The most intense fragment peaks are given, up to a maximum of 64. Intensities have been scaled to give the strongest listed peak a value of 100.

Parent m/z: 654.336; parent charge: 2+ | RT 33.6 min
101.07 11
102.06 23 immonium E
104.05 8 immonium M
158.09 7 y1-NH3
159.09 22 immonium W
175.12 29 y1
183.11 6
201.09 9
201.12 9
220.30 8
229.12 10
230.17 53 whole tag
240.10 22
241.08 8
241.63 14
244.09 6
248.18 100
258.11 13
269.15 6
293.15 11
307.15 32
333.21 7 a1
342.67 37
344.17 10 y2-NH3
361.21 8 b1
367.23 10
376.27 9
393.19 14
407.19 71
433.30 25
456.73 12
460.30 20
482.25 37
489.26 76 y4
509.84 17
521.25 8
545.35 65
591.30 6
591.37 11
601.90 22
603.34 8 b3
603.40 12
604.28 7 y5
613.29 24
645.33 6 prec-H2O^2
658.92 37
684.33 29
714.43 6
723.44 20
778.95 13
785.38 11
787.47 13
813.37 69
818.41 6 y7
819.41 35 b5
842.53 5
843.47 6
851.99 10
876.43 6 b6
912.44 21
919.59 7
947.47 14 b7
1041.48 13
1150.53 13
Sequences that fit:
1. [TMT6plex]-MELTN[Deamidated]GAWR: 0.99
Molecular formula: C54[13C]4H91N14[15N]O17S | Theoretical neutral mass: 1306.6543 Da | Intensity explained: 26% | Cleavages seen: 8 of 8 | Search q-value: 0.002

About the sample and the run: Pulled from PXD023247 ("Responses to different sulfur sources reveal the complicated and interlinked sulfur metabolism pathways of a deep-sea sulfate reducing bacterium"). Species: Oceanidesulfovibrio marinus. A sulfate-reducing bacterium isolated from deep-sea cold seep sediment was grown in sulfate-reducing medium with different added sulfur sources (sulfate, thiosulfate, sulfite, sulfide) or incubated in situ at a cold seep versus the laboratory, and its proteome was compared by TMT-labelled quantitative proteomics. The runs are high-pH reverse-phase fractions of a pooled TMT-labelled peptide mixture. Conditions of this sample: run type: fraction series; strain: CS1; material: cells. Protease for the digest: trypsin. Which instrument and fragmentation? Q Exactive Plus and HCD.